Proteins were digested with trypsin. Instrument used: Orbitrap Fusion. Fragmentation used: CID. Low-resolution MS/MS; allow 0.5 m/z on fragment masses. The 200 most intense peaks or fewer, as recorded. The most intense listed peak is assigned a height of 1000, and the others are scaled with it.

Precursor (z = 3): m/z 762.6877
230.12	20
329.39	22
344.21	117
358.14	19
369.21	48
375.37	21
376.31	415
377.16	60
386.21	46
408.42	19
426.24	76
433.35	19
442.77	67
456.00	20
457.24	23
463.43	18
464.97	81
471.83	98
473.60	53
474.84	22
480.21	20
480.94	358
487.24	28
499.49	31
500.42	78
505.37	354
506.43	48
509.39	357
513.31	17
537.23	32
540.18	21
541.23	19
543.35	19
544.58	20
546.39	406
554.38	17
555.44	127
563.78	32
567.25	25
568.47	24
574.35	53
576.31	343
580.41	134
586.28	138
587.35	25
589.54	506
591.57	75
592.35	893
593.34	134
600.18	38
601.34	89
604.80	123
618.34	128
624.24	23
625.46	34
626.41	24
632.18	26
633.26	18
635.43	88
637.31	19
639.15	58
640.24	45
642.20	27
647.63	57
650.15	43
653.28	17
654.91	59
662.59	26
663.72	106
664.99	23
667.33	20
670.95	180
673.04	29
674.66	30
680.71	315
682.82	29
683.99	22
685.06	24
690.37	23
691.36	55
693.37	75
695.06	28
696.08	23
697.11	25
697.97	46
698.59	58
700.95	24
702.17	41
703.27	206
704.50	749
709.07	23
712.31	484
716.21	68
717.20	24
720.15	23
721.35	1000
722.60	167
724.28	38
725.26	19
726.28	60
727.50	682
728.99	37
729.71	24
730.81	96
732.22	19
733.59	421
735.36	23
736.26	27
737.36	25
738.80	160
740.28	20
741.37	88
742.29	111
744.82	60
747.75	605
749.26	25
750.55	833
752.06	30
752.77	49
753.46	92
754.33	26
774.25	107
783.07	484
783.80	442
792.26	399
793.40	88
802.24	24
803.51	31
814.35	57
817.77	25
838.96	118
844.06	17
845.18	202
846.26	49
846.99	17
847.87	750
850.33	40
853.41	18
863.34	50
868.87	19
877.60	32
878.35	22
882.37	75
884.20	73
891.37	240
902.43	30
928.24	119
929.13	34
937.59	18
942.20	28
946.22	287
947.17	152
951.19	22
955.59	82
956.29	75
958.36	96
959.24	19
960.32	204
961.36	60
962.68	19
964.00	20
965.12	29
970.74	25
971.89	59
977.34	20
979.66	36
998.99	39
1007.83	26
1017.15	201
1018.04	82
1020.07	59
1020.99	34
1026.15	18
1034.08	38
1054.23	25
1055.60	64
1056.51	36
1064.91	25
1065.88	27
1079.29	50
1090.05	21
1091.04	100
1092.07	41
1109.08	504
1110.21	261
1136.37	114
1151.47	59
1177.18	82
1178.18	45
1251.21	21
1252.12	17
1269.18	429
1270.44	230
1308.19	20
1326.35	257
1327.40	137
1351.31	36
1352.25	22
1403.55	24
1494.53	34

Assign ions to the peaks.
376.31 -> y1, 505.37 -> y2, 592.35 -> y3, 792.26 -> y5, 863.34 -> y6, 960.32 -> y7, 480.94 -> y7(2+), 1017.15 -> y8, 509.39 -> y8(2+), 1177.18 -> y9, 589.54 -> y9(2+), 670.95 -> y10(2+), 344.21 -> b1, 601.34 -> b3, 716.21 -> b4, 845.18 -> b5, 946.22 -> b6, 1109.08 -> b7, 1269.18 -> b8, 635.43 -> b8(2+), 1326.35 -> b9, 663.72 -> b9(2+), 712.31 -> b10(2+), 1494.53 -> b11, 747.75 -> b11(2+), 783.07 -> b12(2+), 847.87 -> b13(2+), 891.37 -> b14(2+), 955.59 -> b15(2+), 928.24 -> b6-H2O, 738.80 -> b11-H2O(2+), 838.96 -> b13-H2O(2+), 703.27 -> y4-H2O or b10-H2O(2+), 721.35 -> y4 or y11(2+), 774.25 -> y5-H2O or b12-H2O(2+), 377.16 -> y1 13C, 506.43 -> y2 13C, 593.34 -> y3 13C, 717.20 -> b4 13C, 793.40 -> y5 13C, 929.13 -> b6-H2O 13C, 947.17 -> b6 13C, 961.36 -> y7 13C, 1018.04 -> y8 13C, 1110.21 -> b7 13C, 1178.18 -> y9 13C, 1327.40 -> b9 13C

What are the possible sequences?
[+229.1629]-NPC[+57.0215]DETYC[+57.0215]GPAAESEK[+229.1629]
Conf.: 0.99

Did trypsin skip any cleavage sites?
No, none.

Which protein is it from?
Carboxypeptidase B (CPB1, P15086), residues 266 to 281.

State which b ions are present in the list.
b1, b3, b4, b5, b6, b7, b8, b9, b10, b11, b12, b13, b14 and b15.

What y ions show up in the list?
y1, y2, y3, y5, y6, y7, y8, y9 and y10.